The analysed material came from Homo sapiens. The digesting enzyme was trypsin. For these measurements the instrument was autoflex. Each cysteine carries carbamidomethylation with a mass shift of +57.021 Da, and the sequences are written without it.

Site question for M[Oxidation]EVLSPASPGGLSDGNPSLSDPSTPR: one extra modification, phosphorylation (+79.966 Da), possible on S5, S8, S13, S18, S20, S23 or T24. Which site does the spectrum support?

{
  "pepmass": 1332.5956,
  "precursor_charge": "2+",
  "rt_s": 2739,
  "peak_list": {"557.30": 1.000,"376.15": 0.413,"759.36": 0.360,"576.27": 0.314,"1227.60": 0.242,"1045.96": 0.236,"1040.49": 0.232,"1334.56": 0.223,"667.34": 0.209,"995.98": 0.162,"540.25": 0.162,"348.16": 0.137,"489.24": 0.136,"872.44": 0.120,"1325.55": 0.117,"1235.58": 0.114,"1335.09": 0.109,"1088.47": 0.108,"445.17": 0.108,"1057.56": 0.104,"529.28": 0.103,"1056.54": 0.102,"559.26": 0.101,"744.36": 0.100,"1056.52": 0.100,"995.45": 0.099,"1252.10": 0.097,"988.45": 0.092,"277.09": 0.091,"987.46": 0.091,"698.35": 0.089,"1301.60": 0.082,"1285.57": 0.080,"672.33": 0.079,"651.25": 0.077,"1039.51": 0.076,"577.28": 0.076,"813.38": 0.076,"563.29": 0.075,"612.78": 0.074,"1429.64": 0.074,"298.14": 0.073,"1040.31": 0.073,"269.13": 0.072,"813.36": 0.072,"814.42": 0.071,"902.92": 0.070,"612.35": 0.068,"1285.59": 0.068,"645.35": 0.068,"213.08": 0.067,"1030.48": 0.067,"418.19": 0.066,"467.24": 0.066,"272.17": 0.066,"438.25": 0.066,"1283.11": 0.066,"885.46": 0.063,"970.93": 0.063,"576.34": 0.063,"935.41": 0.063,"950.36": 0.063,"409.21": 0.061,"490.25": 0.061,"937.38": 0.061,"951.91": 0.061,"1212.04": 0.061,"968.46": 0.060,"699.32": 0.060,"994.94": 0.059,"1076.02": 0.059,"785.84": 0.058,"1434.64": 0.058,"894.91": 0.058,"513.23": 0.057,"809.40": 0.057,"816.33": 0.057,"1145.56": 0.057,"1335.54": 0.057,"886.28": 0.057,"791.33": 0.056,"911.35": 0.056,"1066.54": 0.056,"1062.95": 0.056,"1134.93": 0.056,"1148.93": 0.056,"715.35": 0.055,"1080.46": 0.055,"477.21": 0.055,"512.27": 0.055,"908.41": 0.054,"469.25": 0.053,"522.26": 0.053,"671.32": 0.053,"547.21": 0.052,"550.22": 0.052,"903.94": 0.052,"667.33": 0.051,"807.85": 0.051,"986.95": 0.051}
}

The modification is placed on S8, which gives M[Oxidation]EVLSPAS[Phospho]PGGLSDGNPSLSDPSTPR. S8 accounts for b(5) at 576.27 and b(7) at 744.36, which S5 cannot do. Putting the modification on S8 matches b(8) at 911.35 and y(14) at 1429.64; putting it on S13 does not. Placement on S8 fits y(10) at 1056.54, y(12) at 1227.60 and y(14) at 1429.64; placement on S18 does not.

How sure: fairly high
Annotation: 557.30 is y(5); 376.15 is b(3); 759.36 is y(7); 576.27 is b(5); 1227.60 is y(12); 995.98 is y(21)-H3PO4++; 348.16 is a(3); 489.24 is b(4); 872.44 is y(8); 1088.47 is y(22)++; 1056.54 is y(10); 744.36 is b(7); 277.09 is b(2); 672.33 is y(6); 1039.51 is y(10)-NH3; 813.38 is b(8)-H3PO4; 1429.64 is y(14); 272.17 is y(2); 951.91 is y(19)-H2O++; 1145.56 is y(24)-H3PO4++; 911.35 is b(8); 512.27 is b(5)-CH4SO